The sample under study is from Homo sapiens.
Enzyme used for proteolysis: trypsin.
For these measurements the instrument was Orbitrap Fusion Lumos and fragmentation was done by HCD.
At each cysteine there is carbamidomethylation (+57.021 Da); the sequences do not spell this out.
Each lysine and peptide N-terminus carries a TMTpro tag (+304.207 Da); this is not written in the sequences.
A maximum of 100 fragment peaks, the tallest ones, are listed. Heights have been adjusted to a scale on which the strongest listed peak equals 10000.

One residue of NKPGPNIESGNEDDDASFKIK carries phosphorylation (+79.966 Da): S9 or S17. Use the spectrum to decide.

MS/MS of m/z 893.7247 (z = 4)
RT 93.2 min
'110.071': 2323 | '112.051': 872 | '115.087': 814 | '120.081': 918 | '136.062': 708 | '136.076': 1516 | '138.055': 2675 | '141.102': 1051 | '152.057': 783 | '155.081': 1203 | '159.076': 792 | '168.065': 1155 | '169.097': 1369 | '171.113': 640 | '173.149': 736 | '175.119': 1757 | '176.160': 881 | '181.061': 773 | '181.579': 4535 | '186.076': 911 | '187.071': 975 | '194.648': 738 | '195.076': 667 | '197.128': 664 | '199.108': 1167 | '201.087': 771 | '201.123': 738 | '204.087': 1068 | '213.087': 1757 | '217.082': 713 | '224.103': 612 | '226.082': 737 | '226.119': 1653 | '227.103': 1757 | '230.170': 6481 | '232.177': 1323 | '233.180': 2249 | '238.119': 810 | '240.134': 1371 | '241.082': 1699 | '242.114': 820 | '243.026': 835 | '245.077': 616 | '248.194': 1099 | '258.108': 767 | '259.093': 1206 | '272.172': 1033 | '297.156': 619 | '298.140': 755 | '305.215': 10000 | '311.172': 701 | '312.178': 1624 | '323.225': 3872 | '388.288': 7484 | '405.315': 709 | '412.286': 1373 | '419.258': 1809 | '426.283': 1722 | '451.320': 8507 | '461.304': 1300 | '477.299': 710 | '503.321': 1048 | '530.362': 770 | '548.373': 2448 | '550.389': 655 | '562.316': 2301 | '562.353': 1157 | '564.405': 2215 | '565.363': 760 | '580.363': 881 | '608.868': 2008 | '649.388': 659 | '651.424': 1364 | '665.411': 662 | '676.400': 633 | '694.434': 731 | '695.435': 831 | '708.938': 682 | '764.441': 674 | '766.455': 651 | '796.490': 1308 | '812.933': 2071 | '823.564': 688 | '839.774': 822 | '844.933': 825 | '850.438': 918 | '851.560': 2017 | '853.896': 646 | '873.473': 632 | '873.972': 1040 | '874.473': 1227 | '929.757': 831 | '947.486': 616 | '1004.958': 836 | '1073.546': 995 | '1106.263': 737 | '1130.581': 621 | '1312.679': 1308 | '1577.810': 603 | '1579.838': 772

The ion evidence from y6(2+) at 651.424, y7(2+) at 708.938 and y8(2+) at 766.455 matches a modified S9 and not a modification on S17. Modified at S9: NKPGPNIES[Phospho]GNEDDDASFKIK.

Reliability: firm, 99%
Peak labels:
120.081	imm(F)
305.215	intact tag
419.258	b1
426.283	b2(2+)
451.320	y1
503.321	b4(2+)
564.405	y2
608.868	b6(2+)
651.424	y6(2+)
665.411	b7(2+)
708.938	y7(2+)
764.441	b9-H3PO4(2+)
766.455	y8(2+)
823.564	a2
851.560	b2